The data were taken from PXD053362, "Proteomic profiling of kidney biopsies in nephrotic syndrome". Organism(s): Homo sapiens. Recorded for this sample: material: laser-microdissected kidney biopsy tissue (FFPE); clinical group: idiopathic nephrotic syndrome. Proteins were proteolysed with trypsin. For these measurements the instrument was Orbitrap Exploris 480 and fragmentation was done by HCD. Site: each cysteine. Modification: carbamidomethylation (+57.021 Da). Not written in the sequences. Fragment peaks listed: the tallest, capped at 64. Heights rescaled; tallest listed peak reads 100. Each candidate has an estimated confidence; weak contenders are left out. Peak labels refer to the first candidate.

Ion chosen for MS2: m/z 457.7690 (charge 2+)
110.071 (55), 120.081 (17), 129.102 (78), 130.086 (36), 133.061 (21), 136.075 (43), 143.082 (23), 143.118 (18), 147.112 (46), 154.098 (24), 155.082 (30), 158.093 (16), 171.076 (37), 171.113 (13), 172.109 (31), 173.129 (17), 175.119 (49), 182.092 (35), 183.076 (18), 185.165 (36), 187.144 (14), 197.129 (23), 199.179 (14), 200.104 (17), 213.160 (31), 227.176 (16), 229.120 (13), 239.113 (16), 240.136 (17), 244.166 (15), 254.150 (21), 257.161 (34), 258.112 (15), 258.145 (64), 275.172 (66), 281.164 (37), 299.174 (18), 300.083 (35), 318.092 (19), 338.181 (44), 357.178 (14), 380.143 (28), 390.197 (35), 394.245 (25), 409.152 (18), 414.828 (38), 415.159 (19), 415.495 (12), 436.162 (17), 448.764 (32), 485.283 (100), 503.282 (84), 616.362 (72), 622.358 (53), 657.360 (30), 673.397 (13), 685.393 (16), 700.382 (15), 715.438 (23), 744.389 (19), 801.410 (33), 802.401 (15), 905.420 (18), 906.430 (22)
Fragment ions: 147.112 y1+ +K, 275.172 y2+ +Q, 390.197 y3+ +D, 503.282 y4+ +L, 616.362 y5+ +I, 715.438 y6+ +V, 200.104 b2+ +QA, 299.174 b3+ +V, 129.102 y1-H2O+, 130.086 y1-NH3+, 257.161 y2-H2O+, 258.145 y2-NH3+, 182.092 b2-H2O+, 183.076 b2-NH3+, 281.164 b3-H2O+, 394.245 b4-H2O+, 622.358 b6-H2O+, 172.109 a2+, 448.764 parent-H2O++, 357.178 internal LDQ
Candidate: QAVILDQK, probability 99%
Mods: none | Error: +0.2 ppm | Matched intensity: 43% | Cleavages seen: 6 of 7 | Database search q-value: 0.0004 | Source protein: Villin-1 (VIL1, P09327) | Position in protein: 462-469 | Peptide ends: one end was not made by the enzyme | Order not shown by the fragments: Q1-A2